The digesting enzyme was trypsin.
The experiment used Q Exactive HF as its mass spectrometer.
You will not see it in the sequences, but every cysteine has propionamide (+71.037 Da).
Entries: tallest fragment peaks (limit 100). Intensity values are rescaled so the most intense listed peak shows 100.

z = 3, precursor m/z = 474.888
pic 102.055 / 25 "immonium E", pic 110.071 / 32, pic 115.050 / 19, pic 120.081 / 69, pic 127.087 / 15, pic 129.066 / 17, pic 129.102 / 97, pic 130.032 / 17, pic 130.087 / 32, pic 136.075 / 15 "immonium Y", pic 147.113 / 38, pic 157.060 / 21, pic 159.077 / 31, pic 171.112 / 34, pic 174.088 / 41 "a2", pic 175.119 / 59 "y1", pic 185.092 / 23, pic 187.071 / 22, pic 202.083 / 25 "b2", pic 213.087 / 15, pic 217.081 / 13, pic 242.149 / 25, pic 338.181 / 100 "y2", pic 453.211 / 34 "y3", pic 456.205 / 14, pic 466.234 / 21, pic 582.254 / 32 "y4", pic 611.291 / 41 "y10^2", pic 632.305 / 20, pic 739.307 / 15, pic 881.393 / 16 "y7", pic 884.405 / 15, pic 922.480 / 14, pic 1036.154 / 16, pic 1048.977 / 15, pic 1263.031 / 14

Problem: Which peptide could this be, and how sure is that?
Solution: NSPDKGEIEDYR
Certainty: almost certain, 99%